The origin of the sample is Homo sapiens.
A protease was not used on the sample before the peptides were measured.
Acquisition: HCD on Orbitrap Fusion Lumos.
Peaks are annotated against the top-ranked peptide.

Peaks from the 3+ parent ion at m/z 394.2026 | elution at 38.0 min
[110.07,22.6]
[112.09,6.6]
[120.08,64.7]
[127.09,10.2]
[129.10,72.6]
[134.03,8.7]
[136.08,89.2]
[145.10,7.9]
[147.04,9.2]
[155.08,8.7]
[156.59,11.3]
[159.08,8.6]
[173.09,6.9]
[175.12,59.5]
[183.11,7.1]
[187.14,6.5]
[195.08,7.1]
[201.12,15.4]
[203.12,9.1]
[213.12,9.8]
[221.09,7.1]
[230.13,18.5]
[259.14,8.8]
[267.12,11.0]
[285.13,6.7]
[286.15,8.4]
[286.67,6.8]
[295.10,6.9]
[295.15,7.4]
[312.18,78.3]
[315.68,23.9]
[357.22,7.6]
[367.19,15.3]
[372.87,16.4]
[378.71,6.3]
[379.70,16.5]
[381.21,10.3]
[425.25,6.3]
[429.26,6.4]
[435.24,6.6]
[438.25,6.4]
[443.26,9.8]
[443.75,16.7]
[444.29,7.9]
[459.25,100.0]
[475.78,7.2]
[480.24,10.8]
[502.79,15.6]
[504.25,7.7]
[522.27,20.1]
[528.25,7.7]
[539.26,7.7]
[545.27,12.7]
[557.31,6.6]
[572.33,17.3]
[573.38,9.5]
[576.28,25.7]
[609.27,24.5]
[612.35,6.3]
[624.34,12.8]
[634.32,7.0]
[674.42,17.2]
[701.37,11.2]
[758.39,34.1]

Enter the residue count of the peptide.
Its length is 9 residues.

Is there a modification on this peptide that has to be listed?
Yes. Modification(s): oxidation on M1.

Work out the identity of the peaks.
175.12 (y1 +R), 312.18 (y2 +H), 156.59 (y2^2), 459.25 (y3 +F), 230.13 (y3^2), 572.33 (y4 +I), 286.67 (y4^2), 701.37 (y5 +E), 758.39 (y6 +G), 379.70 (y6^2), 443.75 (y7^2 +K), 609.27 (b5), 295.15 (y2-NH3), 435.24 (y7-NH3^2), 545.27 (b5-CH4SO), 267.12 (a2), 372.87 (parent-CH4SO^3), 285.13 (internal-FH), 110.07 (H immonium), 112.09 (R-NH3 immonium), 120.08 (F immonium)

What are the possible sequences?
M[Oxidation]FKGEIFHR [99%]

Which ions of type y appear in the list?
y1, y2, y3, y4, y5, y6 and y7.